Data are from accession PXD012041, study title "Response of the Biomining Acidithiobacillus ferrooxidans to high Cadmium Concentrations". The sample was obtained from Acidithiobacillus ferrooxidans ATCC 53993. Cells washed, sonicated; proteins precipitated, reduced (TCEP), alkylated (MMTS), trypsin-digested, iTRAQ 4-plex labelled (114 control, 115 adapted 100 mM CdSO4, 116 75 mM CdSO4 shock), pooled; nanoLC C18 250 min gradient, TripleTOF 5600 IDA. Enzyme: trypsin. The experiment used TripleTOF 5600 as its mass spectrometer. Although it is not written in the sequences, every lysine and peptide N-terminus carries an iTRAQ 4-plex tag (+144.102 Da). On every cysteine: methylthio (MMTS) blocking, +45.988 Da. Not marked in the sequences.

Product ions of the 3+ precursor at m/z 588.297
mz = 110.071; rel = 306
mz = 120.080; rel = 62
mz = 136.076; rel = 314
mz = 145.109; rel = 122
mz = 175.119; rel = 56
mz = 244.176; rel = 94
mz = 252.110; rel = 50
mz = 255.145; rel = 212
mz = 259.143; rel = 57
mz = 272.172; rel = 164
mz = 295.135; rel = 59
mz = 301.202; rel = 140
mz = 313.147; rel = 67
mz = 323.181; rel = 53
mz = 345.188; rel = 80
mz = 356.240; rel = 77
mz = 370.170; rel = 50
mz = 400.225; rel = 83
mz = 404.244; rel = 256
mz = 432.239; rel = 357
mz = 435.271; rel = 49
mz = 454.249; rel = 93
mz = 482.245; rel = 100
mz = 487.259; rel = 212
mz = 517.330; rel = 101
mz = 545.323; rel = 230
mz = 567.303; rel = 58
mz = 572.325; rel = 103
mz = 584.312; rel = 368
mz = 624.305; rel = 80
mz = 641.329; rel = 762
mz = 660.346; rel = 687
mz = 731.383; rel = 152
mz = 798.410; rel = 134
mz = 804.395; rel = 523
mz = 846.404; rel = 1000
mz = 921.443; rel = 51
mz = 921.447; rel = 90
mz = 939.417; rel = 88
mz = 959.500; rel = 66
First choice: VGMLDADIYGPSQPR
Match confidence: secure, 99%
PTMs: only the fixed ones; Backbone bonds with an ion: 14 of 14; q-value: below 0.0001; Stretches of unproven order: none
Assigned peaks: {"846.40": "b7", "641.33": "y6", "660.35": "b5", "804.40": "y7", "584.31": "y5", "432.24": "b3", "136.08": "immonium Y", "404.24": "a3", "545.32": "b4", "487.26": "y4", "255.15": "y2-NH3", "272.17": "y2", "731.38": "b6", "301.20": "b2", "145.11": "cleaved tag", "517.33": "a4", "244.18": "b1", "400.23": "y3", "624.31": "y6-NH3", "313.15": "internal PSQ", "959.50": "b8", "175.12": "y1", "370.17": "internal GPSQ"}